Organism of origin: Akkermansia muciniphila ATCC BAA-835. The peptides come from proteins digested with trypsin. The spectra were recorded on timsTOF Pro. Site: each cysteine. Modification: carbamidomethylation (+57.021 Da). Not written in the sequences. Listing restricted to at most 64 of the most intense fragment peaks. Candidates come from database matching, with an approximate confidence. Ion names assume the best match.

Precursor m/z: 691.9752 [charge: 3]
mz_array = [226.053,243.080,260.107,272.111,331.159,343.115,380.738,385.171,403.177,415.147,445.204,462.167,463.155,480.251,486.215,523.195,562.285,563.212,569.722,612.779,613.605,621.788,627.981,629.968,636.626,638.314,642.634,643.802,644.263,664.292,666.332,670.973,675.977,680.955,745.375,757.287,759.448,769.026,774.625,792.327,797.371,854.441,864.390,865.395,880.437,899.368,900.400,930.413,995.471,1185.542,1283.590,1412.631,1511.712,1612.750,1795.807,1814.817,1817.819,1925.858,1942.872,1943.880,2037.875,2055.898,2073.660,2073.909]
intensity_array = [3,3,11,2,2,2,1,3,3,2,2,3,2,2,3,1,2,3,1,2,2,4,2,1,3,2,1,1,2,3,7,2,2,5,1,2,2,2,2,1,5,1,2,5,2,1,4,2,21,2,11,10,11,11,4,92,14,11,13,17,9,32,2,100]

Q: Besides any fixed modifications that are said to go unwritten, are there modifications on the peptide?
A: No, none to report.

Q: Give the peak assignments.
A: [(480.251, "y4"), (666.332, "y5"), (797.371, "y6"), (995.471, "y8"), (562.285, "y9^2"), (1283.590, "y10"), (1412.631, "y11"), (1511.712, "y12"), (1612.750, "y13"), (864.390, "y14^2"), (1814.817, "y15"), (1942.872, "y16"), (260.107, "b2"), (462.167, "b4"), (563.212, "b5"), (1925.858, "y16-NH3"), (243.080, "b2-NH3"), (644.263, "b6-H2O"), (2073.909, "parent"), (403.177, "internal-SDTV"), (1943.880, "y16 M+1")]

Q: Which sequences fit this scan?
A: MQSDTVECKPTMWFTGR
Estimated confidence: firm

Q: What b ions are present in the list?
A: b2, b4 and b5.

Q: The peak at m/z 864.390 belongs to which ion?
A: The peak at m/z 864.390 is assigned to y14^2, which represents the last 14 residues (DTVECKPTMWFTGR), charge 2+.

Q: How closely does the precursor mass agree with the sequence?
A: Expected m/z 691.9779; deviation -3.9 ppm.